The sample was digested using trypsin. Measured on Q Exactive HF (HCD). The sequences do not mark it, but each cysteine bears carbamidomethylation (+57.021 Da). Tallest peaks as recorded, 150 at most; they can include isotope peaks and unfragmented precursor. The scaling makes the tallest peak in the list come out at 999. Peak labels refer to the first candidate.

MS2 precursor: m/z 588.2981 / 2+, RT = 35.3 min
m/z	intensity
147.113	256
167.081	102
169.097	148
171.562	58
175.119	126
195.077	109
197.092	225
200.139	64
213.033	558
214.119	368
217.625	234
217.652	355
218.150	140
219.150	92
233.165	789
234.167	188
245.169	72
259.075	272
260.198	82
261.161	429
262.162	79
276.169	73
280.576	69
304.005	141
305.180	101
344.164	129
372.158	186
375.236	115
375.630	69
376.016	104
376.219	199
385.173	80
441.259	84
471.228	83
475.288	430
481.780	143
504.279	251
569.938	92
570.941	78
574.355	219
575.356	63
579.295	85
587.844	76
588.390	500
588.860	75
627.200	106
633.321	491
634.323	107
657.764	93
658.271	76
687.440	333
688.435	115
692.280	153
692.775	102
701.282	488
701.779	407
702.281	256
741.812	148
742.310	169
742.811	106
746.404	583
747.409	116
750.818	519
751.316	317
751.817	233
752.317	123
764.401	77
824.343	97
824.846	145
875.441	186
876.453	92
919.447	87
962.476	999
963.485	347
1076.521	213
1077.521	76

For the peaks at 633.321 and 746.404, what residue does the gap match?
The spacing comes out at 113.083. That corresponds to leucine or isoleucine (L/I), residue mass 113.084.

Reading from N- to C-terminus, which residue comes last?
Arginine (R)

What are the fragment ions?
175.119 [y1 +R]; 276.169 [y2 +T]; 375.236 [y3 +V]; 504.279 [y4 +E]; 633.321 [y5 +E]; 746.404 [y6 +L]; 875.441 [y7 +E]; 962.476 [y8 +S]; 1076.521 [y9 +N]; 214.119 [b2 +VN]; 197.092 [b2-NH3]; 579.295 [p-H2O^2]; 634.323 [y5+i]; 747.409 [y6+i]; 963.485 [y8+i]; 1077.521 [y9+i]

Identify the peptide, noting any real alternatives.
{"VNSELEEVTR": "firm, 99%"}